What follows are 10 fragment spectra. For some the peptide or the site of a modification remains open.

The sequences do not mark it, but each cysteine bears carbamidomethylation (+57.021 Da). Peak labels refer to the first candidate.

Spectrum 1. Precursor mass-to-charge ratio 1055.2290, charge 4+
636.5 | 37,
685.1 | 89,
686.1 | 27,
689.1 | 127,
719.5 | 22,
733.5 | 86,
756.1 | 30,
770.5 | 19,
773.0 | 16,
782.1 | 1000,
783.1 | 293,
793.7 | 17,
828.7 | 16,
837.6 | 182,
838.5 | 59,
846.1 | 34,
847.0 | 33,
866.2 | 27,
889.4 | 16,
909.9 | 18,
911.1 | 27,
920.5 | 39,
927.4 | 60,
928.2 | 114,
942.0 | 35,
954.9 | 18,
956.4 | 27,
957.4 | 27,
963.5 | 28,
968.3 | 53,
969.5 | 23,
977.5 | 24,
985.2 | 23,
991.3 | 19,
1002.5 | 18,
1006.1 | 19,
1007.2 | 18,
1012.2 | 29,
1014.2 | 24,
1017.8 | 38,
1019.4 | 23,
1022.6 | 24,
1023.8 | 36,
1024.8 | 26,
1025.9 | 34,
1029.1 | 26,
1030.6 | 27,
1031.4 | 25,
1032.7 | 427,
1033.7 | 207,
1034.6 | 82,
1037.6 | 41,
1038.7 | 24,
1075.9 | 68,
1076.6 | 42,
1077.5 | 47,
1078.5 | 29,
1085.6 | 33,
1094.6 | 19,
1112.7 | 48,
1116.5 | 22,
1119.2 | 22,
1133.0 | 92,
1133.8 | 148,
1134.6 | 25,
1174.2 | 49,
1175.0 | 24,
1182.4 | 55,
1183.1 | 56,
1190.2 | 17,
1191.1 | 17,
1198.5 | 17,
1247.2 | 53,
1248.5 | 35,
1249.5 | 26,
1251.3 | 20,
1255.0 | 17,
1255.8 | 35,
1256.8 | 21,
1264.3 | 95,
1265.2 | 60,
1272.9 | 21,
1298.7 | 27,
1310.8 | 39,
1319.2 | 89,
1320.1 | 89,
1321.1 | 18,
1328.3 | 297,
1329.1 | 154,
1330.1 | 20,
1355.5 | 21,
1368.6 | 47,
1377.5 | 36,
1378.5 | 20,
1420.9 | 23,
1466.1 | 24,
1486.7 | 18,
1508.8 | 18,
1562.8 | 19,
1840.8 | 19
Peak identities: nothing assigned
Putative IDs: no peptide assigned

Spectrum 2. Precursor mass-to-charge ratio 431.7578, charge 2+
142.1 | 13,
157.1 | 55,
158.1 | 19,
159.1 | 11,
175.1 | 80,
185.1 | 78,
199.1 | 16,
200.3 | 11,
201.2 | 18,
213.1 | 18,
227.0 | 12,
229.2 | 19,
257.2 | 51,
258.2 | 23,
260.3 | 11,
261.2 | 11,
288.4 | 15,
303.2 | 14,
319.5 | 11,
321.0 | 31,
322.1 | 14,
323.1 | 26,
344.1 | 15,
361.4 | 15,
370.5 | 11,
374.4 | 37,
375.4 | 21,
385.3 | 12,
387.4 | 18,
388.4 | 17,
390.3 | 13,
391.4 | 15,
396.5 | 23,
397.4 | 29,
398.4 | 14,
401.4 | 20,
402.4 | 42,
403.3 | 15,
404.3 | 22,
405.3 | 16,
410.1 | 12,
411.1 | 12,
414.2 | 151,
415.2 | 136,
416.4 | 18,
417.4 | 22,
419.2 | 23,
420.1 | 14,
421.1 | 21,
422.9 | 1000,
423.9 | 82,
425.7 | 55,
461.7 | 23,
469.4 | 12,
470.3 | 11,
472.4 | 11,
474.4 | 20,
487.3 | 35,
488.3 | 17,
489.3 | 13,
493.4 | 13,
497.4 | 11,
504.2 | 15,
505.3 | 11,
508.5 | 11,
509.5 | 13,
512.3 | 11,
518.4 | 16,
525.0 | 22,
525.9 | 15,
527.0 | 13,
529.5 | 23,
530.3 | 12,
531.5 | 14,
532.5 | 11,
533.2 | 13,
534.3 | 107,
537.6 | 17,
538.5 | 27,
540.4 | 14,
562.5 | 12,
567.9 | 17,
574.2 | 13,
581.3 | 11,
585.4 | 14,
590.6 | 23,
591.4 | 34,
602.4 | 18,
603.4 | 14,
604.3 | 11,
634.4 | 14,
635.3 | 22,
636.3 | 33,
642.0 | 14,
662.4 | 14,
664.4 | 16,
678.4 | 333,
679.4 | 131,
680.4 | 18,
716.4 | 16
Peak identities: nothing assigned
Putative IDs: unidentified

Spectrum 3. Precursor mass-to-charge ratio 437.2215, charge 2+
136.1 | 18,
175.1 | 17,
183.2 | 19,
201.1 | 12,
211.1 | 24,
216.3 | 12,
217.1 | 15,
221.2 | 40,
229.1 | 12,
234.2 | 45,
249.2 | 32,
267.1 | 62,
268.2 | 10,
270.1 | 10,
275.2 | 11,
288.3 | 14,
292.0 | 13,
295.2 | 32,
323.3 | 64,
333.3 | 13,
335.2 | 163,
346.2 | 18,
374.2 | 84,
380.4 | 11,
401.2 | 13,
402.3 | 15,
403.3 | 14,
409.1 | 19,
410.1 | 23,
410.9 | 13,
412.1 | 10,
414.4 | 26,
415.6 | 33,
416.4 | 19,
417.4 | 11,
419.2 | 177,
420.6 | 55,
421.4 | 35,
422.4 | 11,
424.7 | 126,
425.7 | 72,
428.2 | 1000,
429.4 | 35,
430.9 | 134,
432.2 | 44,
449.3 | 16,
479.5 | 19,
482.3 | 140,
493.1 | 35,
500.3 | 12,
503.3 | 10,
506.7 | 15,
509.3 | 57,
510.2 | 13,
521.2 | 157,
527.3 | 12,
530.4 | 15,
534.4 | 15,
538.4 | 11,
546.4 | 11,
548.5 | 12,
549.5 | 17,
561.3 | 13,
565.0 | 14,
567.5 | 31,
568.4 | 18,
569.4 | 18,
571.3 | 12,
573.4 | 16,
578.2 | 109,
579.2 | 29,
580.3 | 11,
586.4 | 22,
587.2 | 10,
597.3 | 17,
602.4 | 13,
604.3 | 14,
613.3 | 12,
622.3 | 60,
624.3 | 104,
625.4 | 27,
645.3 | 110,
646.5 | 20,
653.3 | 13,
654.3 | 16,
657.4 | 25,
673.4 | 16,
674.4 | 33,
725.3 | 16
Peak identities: y2 +SK at 234.2; y3 +T at 335.2; y4 +F at 482.3; y5 +Y at 645.3; y5++ at 323.3; b2-H2O at 211.1; b3-H2O at 374.2; b4-H2O at 521.2; b5-H2O at 622.3; precursor-H2O++ at 428.2; y5 M+1 at 646.5
Putative IDs:
  EVYFTSK (0.60)

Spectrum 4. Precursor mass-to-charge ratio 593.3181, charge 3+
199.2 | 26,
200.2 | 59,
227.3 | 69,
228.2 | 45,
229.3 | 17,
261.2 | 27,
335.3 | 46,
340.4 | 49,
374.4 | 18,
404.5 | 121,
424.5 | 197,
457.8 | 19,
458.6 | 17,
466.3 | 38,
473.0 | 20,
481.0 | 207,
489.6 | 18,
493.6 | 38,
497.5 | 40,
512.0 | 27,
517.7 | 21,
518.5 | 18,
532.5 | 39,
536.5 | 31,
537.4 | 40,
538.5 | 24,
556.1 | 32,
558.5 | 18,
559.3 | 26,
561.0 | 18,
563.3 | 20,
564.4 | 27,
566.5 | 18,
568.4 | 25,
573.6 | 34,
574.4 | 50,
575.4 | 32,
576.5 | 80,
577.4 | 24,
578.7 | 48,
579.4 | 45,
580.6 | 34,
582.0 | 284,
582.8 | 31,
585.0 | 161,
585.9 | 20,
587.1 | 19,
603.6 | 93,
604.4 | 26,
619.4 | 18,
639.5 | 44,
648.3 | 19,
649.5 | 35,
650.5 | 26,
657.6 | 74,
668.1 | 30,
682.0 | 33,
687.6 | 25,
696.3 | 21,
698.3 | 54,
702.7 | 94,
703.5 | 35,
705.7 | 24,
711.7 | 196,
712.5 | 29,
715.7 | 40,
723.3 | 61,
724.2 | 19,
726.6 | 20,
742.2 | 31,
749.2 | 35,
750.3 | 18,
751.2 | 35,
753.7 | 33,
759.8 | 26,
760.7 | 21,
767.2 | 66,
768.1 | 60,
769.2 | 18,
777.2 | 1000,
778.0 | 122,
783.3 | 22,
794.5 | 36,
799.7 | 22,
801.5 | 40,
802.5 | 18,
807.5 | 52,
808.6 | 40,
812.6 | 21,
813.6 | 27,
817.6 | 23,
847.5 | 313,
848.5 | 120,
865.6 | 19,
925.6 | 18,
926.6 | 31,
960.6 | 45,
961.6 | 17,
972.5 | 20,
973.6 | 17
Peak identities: nothing assigned
Putative IDs: unknown

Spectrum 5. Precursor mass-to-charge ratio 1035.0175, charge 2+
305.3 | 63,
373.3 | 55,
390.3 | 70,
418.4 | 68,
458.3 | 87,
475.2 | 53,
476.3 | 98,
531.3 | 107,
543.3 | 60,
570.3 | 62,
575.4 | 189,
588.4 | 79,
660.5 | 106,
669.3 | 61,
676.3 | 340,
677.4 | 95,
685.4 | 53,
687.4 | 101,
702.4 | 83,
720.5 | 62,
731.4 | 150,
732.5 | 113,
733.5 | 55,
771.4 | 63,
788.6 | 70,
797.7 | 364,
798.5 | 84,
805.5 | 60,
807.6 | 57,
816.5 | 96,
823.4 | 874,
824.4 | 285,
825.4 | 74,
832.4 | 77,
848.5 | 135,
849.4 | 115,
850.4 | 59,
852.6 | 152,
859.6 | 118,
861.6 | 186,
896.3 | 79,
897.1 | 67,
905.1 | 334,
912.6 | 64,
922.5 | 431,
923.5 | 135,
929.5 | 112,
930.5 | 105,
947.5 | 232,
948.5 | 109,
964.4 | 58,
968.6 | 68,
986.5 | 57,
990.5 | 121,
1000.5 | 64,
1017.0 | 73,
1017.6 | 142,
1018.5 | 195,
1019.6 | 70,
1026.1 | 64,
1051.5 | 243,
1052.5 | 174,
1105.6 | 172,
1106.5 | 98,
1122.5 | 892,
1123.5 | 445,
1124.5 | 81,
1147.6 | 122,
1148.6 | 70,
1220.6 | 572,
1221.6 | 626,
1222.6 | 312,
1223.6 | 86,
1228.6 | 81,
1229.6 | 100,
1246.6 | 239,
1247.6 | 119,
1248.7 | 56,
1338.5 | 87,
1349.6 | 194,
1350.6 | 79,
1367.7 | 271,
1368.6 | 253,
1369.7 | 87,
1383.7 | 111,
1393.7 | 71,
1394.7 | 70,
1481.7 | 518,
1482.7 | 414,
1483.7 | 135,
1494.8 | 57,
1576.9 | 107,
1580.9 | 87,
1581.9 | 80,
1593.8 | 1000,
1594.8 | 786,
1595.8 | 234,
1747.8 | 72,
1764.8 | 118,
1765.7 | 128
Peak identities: nothing assigned
Putative IDs: none found

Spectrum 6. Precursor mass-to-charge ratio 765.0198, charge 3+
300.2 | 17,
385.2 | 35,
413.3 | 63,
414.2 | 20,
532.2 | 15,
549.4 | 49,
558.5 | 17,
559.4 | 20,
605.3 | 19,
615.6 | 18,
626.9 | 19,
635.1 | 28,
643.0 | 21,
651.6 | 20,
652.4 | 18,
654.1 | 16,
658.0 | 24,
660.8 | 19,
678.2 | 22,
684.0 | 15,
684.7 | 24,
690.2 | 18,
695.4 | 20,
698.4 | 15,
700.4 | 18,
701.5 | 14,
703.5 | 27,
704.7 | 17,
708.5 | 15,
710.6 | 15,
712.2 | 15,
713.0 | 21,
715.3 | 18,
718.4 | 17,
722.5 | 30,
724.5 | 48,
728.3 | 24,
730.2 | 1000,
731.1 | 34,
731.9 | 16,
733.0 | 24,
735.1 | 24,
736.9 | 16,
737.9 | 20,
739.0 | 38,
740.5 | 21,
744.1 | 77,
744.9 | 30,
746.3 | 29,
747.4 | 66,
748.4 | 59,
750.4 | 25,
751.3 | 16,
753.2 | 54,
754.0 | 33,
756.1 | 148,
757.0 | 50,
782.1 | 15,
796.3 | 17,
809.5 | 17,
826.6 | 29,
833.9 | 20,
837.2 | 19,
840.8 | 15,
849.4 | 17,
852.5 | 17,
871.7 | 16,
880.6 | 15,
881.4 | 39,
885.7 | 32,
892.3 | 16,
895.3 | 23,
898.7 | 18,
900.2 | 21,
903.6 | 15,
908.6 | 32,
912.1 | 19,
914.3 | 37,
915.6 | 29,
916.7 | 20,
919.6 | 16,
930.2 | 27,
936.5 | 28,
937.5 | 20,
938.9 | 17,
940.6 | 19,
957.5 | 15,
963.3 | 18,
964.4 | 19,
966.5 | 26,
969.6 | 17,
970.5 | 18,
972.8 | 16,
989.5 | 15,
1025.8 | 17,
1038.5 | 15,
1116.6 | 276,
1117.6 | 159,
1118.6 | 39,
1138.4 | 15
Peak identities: nothing assigned
Putative IDs: not identified

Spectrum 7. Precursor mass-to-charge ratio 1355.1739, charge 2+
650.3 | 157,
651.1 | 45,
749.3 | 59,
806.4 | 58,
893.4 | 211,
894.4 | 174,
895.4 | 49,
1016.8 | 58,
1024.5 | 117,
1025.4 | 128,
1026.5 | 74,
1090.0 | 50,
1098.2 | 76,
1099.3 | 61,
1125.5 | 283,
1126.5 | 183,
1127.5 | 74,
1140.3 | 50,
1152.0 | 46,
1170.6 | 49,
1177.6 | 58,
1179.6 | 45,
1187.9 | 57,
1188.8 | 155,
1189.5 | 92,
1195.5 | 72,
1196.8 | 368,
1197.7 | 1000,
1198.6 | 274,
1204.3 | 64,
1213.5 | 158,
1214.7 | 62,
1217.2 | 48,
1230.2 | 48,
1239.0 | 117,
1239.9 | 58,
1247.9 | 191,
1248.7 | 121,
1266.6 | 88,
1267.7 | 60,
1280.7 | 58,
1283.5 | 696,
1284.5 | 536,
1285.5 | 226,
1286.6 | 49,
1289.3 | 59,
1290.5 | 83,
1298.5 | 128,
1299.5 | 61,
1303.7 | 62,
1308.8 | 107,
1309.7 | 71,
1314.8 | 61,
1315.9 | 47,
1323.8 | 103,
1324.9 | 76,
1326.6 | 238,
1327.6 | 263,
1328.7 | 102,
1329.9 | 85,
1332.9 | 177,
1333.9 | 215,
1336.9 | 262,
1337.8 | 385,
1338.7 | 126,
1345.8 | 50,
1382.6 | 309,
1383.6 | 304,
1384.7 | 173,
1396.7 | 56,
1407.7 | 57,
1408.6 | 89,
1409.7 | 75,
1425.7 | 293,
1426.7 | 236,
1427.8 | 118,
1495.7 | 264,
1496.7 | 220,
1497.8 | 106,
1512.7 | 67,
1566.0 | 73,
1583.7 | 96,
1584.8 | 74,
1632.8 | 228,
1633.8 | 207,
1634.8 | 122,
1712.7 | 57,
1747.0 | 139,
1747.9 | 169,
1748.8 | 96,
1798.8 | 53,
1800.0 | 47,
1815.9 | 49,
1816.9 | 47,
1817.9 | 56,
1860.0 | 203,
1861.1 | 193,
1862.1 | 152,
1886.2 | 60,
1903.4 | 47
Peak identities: nothing assigned
Putative IDs: no reliable match

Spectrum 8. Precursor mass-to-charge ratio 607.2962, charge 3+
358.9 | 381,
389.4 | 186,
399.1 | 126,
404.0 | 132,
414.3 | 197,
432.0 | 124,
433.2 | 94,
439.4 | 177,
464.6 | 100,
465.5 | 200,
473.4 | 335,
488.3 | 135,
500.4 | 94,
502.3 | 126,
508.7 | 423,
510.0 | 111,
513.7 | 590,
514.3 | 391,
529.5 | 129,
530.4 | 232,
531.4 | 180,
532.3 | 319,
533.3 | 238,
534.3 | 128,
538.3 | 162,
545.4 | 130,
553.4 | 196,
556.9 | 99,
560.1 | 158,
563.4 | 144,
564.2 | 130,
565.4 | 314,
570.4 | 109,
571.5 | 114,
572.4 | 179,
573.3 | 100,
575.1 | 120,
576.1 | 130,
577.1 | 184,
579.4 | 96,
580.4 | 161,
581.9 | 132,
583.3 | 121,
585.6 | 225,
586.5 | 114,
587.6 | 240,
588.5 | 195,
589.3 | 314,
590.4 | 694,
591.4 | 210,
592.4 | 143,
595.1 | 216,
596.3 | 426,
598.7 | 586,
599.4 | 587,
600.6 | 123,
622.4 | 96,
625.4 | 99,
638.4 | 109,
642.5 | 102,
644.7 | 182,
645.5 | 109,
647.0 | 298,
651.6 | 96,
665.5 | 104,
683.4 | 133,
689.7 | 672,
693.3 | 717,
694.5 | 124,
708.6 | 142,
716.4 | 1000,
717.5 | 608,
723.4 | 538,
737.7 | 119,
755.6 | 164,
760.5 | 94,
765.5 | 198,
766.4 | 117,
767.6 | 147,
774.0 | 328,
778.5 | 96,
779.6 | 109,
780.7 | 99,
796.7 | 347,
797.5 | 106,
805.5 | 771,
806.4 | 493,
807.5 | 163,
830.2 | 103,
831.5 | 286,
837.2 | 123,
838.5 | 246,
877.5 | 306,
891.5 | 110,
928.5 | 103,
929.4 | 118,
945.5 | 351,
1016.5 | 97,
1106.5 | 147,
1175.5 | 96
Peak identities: y4 at 532.3; y6 +AL at 716.4; y6++ at 358.9; y9++ +PM[+15.9949]E at 545.4; y13++ at 760.5; b11 at 1175.5; y6 M+1 at 717.5
Putative IDs:
  RSGSDPMPM[+15.9949]EALQKTR (0.60)

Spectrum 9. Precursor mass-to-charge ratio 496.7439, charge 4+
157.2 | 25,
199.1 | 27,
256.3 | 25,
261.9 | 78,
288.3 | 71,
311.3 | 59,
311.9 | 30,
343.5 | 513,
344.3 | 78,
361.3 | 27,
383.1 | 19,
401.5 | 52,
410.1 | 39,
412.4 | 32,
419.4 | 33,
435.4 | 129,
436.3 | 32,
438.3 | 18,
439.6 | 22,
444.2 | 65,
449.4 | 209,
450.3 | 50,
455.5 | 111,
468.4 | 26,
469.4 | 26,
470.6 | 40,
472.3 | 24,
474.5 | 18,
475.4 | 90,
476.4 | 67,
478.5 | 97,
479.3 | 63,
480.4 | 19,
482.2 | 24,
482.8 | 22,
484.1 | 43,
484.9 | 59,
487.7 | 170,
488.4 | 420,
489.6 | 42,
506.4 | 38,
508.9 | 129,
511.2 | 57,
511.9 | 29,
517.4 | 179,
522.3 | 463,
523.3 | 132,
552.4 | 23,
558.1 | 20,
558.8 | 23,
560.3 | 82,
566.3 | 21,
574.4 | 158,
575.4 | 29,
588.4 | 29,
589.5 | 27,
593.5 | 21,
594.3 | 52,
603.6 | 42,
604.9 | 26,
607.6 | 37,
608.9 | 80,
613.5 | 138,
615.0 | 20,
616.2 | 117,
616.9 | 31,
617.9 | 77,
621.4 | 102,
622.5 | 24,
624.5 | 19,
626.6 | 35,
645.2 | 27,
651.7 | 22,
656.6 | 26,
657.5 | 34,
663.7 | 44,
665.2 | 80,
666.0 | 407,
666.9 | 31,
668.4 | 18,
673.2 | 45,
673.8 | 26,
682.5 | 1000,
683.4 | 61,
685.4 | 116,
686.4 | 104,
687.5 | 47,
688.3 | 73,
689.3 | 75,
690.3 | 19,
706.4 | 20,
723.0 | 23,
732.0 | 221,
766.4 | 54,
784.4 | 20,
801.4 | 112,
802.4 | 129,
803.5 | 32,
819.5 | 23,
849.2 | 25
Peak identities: y2 +LR at 288.3; y3 +F at 435.4; y4 +A at 506.4; y5 +D at 621.4; b5 at 488.4; b6 +K at 616.2; b12++ at 682.5; y3 M+1 at 436.3; y5 M+1 at 622.5
Putative IDs:
  GMSLVKIDNM[+15.9949]EEDAFLR (0.35)
  GM[+15.9949]SLVKIDNMEEDAFLR (0.05)
Same sequence; the site is what is uncertain.

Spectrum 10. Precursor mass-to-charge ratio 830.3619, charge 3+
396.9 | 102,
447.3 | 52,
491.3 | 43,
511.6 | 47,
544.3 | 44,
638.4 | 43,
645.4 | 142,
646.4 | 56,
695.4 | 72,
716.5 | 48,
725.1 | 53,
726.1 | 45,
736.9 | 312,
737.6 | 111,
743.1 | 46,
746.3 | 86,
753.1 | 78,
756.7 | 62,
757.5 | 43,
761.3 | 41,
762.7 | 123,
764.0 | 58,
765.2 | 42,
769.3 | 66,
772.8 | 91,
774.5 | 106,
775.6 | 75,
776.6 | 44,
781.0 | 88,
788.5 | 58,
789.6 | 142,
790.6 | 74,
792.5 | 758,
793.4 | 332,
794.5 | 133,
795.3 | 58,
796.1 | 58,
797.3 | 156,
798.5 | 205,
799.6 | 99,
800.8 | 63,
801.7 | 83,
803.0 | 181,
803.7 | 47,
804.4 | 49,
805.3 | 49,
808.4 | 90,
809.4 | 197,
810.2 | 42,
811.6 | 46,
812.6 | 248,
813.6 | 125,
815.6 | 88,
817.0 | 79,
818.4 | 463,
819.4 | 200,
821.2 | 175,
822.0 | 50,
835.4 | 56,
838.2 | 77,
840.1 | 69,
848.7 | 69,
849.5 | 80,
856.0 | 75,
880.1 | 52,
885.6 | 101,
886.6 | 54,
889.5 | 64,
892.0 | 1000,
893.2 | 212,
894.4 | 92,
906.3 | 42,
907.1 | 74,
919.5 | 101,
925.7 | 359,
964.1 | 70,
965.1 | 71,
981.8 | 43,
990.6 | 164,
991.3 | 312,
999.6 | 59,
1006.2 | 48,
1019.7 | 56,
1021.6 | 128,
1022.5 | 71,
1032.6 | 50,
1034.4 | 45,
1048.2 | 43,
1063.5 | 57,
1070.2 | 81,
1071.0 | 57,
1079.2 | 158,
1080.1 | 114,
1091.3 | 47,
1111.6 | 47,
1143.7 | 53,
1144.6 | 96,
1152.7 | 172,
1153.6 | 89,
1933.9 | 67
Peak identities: nothing assigned
Putative IDs: unidentified

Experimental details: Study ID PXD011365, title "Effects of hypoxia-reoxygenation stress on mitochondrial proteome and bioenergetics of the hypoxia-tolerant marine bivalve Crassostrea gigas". The sample is from Magallana gigas. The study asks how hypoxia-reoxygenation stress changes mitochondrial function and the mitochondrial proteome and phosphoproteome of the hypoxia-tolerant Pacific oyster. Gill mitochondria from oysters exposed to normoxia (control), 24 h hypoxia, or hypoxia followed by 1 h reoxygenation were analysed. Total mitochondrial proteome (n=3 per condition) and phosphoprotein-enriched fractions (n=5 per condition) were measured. Protease used: trypsin. The fragment scans are low resolution (about ±0.5 m/z).